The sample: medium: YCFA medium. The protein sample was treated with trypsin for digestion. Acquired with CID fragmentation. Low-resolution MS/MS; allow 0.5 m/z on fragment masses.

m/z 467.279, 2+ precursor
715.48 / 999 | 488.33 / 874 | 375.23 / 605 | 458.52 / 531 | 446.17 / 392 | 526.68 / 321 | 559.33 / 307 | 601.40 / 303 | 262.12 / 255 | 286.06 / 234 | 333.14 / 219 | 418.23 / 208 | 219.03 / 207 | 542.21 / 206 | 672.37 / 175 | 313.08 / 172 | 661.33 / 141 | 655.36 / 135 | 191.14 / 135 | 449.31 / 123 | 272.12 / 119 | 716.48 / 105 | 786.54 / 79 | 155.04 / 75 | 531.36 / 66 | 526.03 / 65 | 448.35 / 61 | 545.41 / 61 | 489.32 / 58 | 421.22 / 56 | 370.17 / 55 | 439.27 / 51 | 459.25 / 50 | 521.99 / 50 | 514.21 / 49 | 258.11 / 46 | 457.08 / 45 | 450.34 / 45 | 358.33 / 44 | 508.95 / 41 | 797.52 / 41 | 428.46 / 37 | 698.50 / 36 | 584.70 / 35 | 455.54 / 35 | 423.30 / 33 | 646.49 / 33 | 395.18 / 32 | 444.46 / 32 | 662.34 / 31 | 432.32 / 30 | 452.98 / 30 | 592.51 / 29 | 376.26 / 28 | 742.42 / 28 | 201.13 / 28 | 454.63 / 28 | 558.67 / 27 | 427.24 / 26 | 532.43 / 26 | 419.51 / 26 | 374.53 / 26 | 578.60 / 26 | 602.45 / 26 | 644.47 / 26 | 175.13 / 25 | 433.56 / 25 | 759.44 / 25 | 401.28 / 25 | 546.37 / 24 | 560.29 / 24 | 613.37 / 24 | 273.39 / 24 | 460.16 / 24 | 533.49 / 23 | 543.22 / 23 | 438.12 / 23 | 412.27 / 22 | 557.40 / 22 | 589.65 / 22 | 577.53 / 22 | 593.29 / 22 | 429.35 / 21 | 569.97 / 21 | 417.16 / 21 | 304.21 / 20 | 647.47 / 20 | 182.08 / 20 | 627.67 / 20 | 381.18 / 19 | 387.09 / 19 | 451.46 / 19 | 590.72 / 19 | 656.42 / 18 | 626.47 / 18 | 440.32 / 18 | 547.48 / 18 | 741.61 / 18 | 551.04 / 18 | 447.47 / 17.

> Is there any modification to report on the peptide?
No, none to report.

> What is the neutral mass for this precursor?
That works out to 932.543 Da: (m/z − 1.00728) × 2.

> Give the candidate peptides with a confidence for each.
FANLLLSR
Probability: 0.99

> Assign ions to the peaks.
| m/z | ion |
|---|---|
| 175.13 | y1+ |
| 262.12 | y2+ |
| 375.23 | y3+ |
| 488.33 | y4+ |
| 601.40 | y5+ |
| 715.48 | y6+ |
| 786.54 | y7+ |
| 219.03 | b2+ |
| 333.14 | b3+ |
| 446.17 | b4+ |
| 559.33 | b5+ |
| 672.37 | b6+ |
| 759.44 | b7+ |
| 201.13 | b2-H2O+ |
| 542.21 | b5-NH3+ |
| 655.36 | b6-NH3+ |
| 742.42 | b7-NH3+ |
| 191.14 | a2+ |
| 418.23 | a4+ |
| 458.52 | prec-H2O++ |
| 376.26 | y3+ M+1 |
| 489.32 | y4+ M+1 |
| 543.22 | b5-NH3+ M+1 |
| 560.29 | b5+ M+1 |
| 602.45 | y5+ M+1 |
| 656.42 | b6-NH3+ M+1 |
| 716.48 | y6+ M+1 |

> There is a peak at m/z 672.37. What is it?
m/z: 672.37 | Ion: b6+ | Description: the first 6 residues (FANLLL), charge 1+